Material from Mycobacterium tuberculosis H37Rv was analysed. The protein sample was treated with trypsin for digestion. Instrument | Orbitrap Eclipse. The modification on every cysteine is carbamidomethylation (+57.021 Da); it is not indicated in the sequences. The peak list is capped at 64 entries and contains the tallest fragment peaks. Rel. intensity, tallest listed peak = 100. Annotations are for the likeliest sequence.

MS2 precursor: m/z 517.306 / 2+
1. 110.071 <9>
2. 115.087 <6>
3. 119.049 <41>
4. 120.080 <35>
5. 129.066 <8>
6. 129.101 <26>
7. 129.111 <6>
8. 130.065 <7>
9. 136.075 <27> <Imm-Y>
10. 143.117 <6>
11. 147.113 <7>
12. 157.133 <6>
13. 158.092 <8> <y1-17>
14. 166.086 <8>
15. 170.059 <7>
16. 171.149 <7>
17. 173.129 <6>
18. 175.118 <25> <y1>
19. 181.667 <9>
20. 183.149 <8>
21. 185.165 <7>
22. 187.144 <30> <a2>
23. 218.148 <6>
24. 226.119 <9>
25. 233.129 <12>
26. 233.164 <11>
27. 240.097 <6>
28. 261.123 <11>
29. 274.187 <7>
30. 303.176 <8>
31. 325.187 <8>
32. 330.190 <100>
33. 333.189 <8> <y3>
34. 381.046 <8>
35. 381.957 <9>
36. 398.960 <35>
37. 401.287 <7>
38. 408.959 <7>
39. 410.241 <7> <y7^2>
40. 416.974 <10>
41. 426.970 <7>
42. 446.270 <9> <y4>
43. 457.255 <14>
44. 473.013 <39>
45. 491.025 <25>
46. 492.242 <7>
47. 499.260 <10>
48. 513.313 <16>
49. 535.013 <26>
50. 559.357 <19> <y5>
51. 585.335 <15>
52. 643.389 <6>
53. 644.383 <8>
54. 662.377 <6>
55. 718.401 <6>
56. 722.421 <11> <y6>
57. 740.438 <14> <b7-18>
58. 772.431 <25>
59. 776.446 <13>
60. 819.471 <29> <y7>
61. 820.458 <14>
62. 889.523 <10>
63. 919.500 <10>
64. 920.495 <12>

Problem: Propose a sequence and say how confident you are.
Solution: TLPYILGTR
Posterior probability: 99%
Competing matches: none

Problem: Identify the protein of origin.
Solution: Alpha-(1->3)-arabinofuranosyltransferase (aftC, P9WMZ7), residues 253 to 261.

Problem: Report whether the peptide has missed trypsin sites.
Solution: There are none.